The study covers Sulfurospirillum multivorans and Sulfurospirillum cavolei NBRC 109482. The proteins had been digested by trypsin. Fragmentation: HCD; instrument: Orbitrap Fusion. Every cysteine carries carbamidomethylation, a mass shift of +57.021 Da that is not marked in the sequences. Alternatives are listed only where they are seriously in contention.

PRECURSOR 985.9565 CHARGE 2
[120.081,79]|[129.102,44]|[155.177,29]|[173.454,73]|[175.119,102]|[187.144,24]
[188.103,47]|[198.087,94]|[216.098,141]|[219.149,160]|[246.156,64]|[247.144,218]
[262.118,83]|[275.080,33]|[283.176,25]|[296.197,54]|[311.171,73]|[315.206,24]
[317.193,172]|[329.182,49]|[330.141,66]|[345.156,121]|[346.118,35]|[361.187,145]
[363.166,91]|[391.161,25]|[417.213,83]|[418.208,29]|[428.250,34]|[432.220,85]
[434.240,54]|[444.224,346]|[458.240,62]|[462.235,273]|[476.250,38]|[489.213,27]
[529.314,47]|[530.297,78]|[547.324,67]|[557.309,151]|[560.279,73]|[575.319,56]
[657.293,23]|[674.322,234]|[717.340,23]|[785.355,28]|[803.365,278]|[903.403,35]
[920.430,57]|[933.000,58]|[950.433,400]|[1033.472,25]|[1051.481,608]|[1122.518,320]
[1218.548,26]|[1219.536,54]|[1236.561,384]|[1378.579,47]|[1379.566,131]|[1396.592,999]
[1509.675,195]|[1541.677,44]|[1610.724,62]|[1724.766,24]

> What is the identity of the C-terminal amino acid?
Arginine, symbol R.

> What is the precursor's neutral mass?
1969.898 Da, found by subtracting 1.00728 from the m/z and multiplying the difference by 2.

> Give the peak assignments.
120.081 [Imm-F]; 175.119 [y1]; 188.103 [int NT-CO]; 198.087 [int NT-H2O]; 216.098 [int NT]; 219.149 [a2]; 246.156 [y2]; 247.144 [b2]; 262.118 [int FN]; 275.080 [int CN]; 311.171 [int NTI-H2O]; 317.193 [y3]; 329.182 [int NTI]; 345.156 [int FNT-H2O]; 346.118 [int CNA]; 361.187 [b3]; 363.166 [int FNT]; 391.161 [int FEN]; 432.220 [y4]; 434.240 [a4]; 444.224 [b4-H2O]; 462.235 [b4]; 476.250 [int FNTI]; 489.213 [int NTIC]; 547.324 [a5]; 557.309 [b5-H2O]; 560.279 [y5]; 575.319 [b5]; 657.293 [y6-NH3]; 674.322 [y6]; 717.340 [b6-H2O]; 785.355 [y7-H2O]; 803.365 [y7]; 903.403 [b8-NH3]; 920.430 [b8]; 950.433 [y8]; 1033.472 [y9-H2O]; 1051.481 [y9]; 1122.518 [y10]; 1218.548 [y11-H2O]; 1219.536 [y11-NH3]; 1236.561 [y11]; 1378.579 [y12-H2O]; 1379.566 [y12-NH3]; 1396.592 [y12]; 1509.675 [y13]; 1610.724 [y14]; 1724.766 [y15]

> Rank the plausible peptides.
VFNTICNATFENQDAAR, 99%

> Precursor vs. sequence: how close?
Using the theoretical m/z of 985.9549, one obtains an error of +1.6 ppm.

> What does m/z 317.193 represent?
The annotation at m/z 317.193 is y3, which stands for the last 3 residues (AAR), charge 1+.